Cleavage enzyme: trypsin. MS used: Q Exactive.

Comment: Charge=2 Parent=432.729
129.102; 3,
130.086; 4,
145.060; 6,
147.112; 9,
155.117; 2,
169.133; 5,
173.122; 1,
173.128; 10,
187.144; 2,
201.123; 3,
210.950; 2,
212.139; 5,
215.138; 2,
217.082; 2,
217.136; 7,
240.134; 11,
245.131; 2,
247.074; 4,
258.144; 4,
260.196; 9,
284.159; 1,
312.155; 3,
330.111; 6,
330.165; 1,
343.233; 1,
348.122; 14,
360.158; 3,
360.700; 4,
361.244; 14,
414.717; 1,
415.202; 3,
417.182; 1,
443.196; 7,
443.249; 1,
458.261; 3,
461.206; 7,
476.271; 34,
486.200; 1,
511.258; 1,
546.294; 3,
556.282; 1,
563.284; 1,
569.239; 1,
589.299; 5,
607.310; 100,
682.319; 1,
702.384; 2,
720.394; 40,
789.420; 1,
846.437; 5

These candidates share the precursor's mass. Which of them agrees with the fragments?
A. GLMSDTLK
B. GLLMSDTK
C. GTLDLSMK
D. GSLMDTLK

It's D: GSLMDTLK. Counting the matched b and y ions gives 4 for A, 1 for B, 1 for C and 9 for D.

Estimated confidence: high, 99%
Peak identities:
y1-H2O	129.10
y1-NH3	130.09
b2	145.06
y1	147.11
internal SL-CO	173.13
internal TL-CO	187.14
internal SL	201.12
internal TL	215.14
internal DT	217.08
internal LM-CO	217.14
b3-H2O	240.13
internal LM	245.13
internal MD	247.07
b3	258.14
y2	260.20
internal DTL-H2O	312.16
internal MDT-H2O	330.11
internal DTL	330.17
y3-H2O	343.23
internal MDT	348.12
internal LMD	360.16
y6 2+	360.70
y3	361.24
y4-H2O	458.26
internal LMDT	461.21
y4	476.27
b5-H2O	486.20
y5-H2O	589.30
y5	607.31
y6-H2O	702.38
y6	720.39
y7-H2O	789.42